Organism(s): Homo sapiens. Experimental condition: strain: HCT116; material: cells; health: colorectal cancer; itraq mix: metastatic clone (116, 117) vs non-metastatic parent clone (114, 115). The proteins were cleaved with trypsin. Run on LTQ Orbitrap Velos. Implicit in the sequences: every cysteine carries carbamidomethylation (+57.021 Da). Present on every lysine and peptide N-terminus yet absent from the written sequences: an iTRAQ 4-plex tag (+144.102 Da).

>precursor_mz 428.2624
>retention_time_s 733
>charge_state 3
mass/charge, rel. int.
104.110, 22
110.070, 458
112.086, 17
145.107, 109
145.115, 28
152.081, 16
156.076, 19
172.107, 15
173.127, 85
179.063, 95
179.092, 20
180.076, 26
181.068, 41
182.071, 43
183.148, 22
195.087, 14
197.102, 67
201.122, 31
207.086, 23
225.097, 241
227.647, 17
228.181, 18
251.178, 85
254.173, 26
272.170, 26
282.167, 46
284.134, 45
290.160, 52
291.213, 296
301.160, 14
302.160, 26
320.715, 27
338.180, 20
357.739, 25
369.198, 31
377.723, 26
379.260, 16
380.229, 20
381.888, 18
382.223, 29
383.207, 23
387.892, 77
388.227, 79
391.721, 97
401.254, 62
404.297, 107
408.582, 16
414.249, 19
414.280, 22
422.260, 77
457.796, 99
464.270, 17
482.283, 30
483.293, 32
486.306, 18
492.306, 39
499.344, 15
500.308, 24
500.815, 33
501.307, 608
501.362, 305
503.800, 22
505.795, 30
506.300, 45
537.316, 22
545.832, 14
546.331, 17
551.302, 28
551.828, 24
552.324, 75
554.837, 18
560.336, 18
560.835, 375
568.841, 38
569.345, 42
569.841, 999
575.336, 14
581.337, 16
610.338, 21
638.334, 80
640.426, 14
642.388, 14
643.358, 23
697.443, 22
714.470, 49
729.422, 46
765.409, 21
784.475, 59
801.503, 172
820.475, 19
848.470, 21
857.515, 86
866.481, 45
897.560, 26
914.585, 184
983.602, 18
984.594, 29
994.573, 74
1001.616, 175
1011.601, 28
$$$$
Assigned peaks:
y1 291.21
y2 404.30
y3++ 251.18
y5 714.47
y5++ 357.74
y6 801.50
y6++ 401.25
y7 914.59
y7++ 457.80
y8 1001.62
y8++ 501.31
b1 282.17
b2 369.20
b3 482.28
b6++ 391.72
y4-NH3 640.43
y4-NH3++ 320.72
y5-NH3 697.44
y6-NH3 784.48
y7-NH3 897.56
y8-H2O 983.60
y8-NH3 984.59
y8-H2O++ 492.31
b3-H2O 464.27
b4-H2O 551.30
b6-NH3 765.41
b6-NH3++ 383.21
a1 254.17
parent-H2O+++ 422.26
int. SL-CO 173.13
int. SL 201.12
int. SGR 301.16
int. LSGR 414.25
imm(H) 110.07
imm(R-NH3) 112.09
tag ion 145.11
Plausible peptides:
* HSLSGRPLK, secure, 99%
Modified residues: only the fixed ones
Molecular formula: C51[13C]6H99N17[15N]2O14
Share of listed intensity explained: 46%
Protein match: Heterogeneous nuclear ribonucleoprotein M (HNRNPM, P52272)
Neutral mass: 1281.765 Da
Order not fixed by the main ion series: G5-R6